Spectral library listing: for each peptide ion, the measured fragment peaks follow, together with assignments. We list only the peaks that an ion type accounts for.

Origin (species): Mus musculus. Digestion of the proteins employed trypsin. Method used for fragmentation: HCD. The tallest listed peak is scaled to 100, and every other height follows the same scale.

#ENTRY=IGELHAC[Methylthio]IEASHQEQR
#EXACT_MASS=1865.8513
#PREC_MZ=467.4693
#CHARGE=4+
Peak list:
143.12: I = 19 a2
175.12: I = 46 y1
303.18: I = 36 y2
349.17: I = 27 y5 2+
428.21: I = 21 y7 2+
437.22: I = 22 internal GELH
485.55: I = 79 y12 3+
523.24: I = 29 y13 3+
560.28: I = 50 y4
585.26: I = 100 y15 3+
621.33: I = 97 b6
623.77: I = 23 y10 2+
659.29: I = 68 y11 2+
697.34: I = 29 y5
727.81: I = 36 y12 2+
784.37: I = 35 y6
855.41: I = 21 y7
984.45: I = 19 y8
Estimated confidence: 99%

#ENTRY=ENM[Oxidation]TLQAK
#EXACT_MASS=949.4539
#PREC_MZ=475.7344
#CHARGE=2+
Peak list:
147.11: I = 55 y1
218.15: I = 74 y2
226.08: I = 31 b2-H2O
271.67: I = 20 y5-H2O 2+
328.20: I = 26 y3-H2O
329.18: I = 40 y3-NH3
346.21: I = 61 y3
373.12: I = 32 b3-H2O
411.21: I = 18 y7 2+
459.29: I = 73 y4
542.33: I = 55 y5-H2O
560.34: I = 100 y5
643.38: I = 19 y6-CH4SO
707.38: I = 35 y6
Estimated confidence: 99%

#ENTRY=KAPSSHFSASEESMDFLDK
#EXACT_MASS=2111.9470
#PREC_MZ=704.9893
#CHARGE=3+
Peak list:
147.11: I = 20 y1
183.11: I = 14 b2-NH3
200.14: I = 22 b2
217.08: I = 8 internal SE
262.14: I = 35 y2
304.66: I = 22 b6 2+
375.22: I = 16 y3
378.19: I = 14 b7 2+
409.18: I = 14 internal PSSH
412.71: I = 14 b8-H2O 2+
421.71: I = 20 b8 2+
448.22: I = 8 b9-H2O 2+
500.74: I = 8 b10 2+
522.29: I = 29 y4
556.26: I = 19 b11-H2O 2+
565.27: I = 14 b11 2+
608.32: I = 24 b6
629.79: I = 9 b12 2+
637.32: I = 22 y5
643.28: I = 10 internal PSSHFS
699.32: I = 20 p-NH3 3+
768.36: I = 19 y6
796.34: I = 11 b15 2+
796.84: I = 14 b15 2+ M+1
821.86: I = 10 y14 2+
855.39: I = 41 y7
908.89: I = 9 y16 2+
948.41: I = 21 y17-H2O 2+
957.41: I = 100 y17 2+
983.93: I = 8 b18 2+
984.43: I = 42 y8
992.94: I = 24 y18 2+
1113.48: I = 23 y9
1200.51: I = 48 y10
1271.55: I = 22 y11
1358.58: I = 41 y12
1505.65: I = 20 y13
Estimated confidence: 99%

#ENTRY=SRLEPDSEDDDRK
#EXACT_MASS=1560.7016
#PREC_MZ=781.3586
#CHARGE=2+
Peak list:
147.11: I = 6 y1
244.14: I = 8 b2
303.21: I = 41 y2
340.20: I = 10 b3-NH3
418.24: I = 72 y3
486.27: I = 41 b4
533.27: I = 43 y4
698.35: I = 58 b6
708.31: I = 39 b12 2+
772.35: I = 94 p-H2O 2+
864.37: I = 47 y7
1029.45: I = 30 b9
1076.45: I = 54 y9
1144.47: I = 100 b10
1259.50: I = 36 b11
1318.57: I = 13 y11
Estimated confidence: 99%

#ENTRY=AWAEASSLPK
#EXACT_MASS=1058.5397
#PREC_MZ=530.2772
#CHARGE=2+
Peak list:
147.11: I = 7 y1
159.09: I = 5 imm W
230.13: I = 35 a2
244.17: I = 27 y2
258.12: I = 50 b2
329.16: I = 5 b3
357.25: I = 3 y3
486.24: I = 5 y9-NH3 2+
602.35: I = 17 y6
731.39: I = 28 y7
802.43: I = 100 y8
Estimated confidence: 99%

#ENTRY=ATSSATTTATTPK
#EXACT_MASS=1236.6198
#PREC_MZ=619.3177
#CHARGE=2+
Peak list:
145.10: I = 34 a2
147.11: I = 12 y1
155.08: I = 19 b2-H2O
173.09: I = 36 b2
175.07: I = 4 internal SS
242.11: I = 25 b3-H2O
244.17: I = 38 y2
329.15: I = 26 b4-H2O
345.21: I = 14 y3
347.16: I = 8 b4
400.18: I = 13 b5-H2O
446.26: I = 12 y4
480.75: I = 13 y10-H2O 2+
517.30: I = 16 y5
524.27: I = 25 y11-H2O 2+
719.39: I = 46 y7
802.43: I = 8 y8-H2O
820.44: I = 99 y8
891.48: I = 56 y9
960.50: I = 8 y10-H2O
978.51: I = 58 y10
1047.53: I = 10 y11-H2O
1065.54: I = 100 y11
Estimated confidence: 99%